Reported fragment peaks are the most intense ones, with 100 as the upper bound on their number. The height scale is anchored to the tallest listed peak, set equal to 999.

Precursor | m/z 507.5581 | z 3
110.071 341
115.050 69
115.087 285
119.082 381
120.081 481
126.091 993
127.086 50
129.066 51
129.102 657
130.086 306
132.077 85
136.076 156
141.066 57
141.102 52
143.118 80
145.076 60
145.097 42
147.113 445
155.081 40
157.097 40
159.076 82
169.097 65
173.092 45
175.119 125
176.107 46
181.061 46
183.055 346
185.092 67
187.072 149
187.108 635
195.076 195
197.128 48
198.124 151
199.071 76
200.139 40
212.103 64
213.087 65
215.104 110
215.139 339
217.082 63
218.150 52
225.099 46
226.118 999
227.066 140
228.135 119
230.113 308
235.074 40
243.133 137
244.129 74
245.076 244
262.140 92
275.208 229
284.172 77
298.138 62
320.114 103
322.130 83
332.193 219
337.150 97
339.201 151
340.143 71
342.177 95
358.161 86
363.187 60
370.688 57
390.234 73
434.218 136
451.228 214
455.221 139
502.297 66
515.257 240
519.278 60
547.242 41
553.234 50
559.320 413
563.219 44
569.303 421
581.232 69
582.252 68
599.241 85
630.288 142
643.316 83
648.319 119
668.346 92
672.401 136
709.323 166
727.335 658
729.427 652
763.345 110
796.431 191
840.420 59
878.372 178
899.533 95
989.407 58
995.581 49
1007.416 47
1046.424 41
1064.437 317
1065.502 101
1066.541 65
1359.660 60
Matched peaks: y1 at 147.11; y2 at 275.21; y3 at 390.23; y4 at 519.28; y5 at 648.32; y6 at 763.35; y7 at 878.37; y8 at 1007.42; y9 at 1064.44; y10 2+ at 582.25; b2 at 243.13; b3 at 358.16; y1-H2O at 129.10; y1-NH3 at 130.09; y3-NH3 2+ at 187.11; y8-H2O at 989.41; y9-H2O at 1046.42; a2 at 215.14
What it could be:
#1 IEDVGEDDEEDKK - very high
Modifications: none
Molecular formula: C61H97N15O30
Theoretical neutral mass: 1519.6526 Da
Explained intensity: 23%

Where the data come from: Species listed for the study: Spodoptera frugiperda and Trichoplusia ni. Sample conditions: strain: Sf21; material: cells; extract: tryptic peptides, high pH reversed-phase prefractionated; method: MaxQuant Andromeda peak list, HCD FTMS. The enzyme used for digestion was trypsin. The peak lists were processed by MaxQuant, which moves fragments of known charge to their 1+ m/z.